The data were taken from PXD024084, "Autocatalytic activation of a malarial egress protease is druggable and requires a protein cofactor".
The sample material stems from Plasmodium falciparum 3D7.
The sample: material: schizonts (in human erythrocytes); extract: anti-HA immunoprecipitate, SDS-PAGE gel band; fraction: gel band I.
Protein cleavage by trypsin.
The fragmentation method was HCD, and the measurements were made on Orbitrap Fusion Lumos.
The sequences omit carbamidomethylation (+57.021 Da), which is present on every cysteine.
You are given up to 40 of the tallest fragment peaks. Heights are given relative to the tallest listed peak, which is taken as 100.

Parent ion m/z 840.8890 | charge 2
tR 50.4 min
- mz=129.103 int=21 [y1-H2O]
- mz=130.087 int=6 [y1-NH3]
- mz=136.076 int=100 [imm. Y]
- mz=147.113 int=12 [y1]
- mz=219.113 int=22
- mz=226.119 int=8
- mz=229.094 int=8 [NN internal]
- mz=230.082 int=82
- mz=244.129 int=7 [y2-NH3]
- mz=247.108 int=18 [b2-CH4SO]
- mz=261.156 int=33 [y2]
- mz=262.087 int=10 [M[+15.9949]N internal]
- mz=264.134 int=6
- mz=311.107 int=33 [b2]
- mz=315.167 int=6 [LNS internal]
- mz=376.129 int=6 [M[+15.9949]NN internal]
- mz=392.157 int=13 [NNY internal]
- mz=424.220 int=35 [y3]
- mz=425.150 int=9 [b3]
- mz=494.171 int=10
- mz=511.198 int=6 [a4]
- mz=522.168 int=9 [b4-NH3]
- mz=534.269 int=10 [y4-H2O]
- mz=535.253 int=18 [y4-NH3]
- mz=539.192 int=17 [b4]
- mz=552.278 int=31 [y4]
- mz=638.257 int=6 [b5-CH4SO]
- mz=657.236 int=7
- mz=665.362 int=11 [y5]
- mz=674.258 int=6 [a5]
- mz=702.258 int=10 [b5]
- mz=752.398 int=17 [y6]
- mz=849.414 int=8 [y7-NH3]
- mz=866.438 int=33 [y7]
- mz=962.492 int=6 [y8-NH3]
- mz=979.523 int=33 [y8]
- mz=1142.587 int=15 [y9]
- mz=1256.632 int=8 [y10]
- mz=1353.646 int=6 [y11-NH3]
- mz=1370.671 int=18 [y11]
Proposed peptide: YM[+15.9949]NNYLNSIQYNK [near certain]
Modifications: oxidation on M2; Theoretical neutral mass: 1679.7614 Da; Bond coverage: 11 of 12; Measured neutral mass: 1679.763 Da